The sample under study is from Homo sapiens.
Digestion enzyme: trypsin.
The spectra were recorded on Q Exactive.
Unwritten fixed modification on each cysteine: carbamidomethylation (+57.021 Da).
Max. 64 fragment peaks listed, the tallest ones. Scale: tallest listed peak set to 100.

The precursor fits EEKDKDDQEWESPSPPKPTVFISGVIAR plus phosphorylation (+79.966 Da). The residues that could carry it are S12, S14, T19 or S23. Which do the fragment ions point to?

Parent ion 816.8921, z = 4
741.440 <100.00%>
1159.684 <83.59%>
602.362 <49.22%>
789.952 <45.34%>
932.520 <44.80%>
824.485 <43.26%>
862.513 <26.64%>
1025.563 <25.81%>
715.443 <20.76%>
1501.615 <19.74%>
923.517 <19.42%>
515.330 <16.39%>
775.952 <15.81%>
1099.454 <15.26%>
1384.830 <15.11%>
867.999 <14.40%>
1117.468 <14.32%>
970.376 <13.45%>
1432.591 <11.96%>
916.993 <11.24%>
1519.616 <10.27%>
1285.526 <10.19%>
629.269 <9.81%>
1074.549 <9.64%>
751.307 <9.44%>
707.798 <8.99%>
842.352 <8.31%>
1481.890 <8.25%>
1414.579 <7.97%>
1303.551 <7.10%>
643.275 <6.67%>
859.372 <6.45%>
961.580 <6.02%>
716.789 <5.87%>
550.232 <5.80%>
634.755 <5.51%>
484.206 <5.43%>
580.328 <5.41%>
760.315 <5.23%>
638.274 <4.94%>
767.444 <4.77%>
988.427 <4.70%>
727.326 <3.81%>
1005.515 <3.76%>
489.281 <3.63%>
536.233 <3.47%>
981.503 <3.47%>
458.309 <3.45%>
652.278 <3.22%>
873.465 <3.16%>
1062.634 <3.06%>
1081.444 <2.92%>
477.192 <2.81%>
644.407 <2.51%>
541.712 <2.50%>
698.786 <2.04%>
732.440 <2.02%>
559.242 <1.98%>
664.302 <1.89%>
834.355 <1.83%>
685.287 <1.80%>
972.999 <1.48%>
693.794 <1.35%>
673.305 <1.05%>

The site that agrees with b12++ at 760.315, y16++ at 873.465 and b12 at 1519.616 is S14 and not S12. When tested against y14++ at 741.440, y11 at 1159.684 and y13 at 1384.830, the placement at S14 holds and the placement at T19 does not. ion(s): y6 at 602.362, y14++ at 741.440 and y11 at 1159.684 | fits: S14 | does not fit: S23. So it is S14: EEKDKDDQEWESPS(ph)PPKPTVFISGVIAR.

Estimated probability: 0.99
Peak identities:
458.31 y4
484.21 b4-H2O
515.33 y5
550.23 b9-H2O++
559.24 b9++
602.36 y6
643.28 b10-H2O++
652.28 b10++
707.80 b11-H2O++
715.44 y7
716.79 b11++
727.33 b6-H2O
732.44 y14-H2O++
741.44 y14++
751.31 b12-H2O++
760.32 b12++
775.95 y15-H3PO4++
824.49 y16-H3PO4++
842.35 b7-H2O
862.51 y8
868.00 y17-H3PO4++
873.47 y16++
916.99 y17++
932.52 y18-H3PO4++
961.58 y9
973.00 y18-NH3++
981.50 y18++
988.43 b8
1025.56 y19-H3PO4++
1062.63 y10
1074.55 y19++
1099.45 b9-H2O
1117.47 b9
1159.68 y11
1285.53 b10-H2O
1303.55 b10
1384.83 y13
1414.58 b11-H2O
1432.59 b11
1481.89 y14
1501.62 b12-H2O
1519.62 b12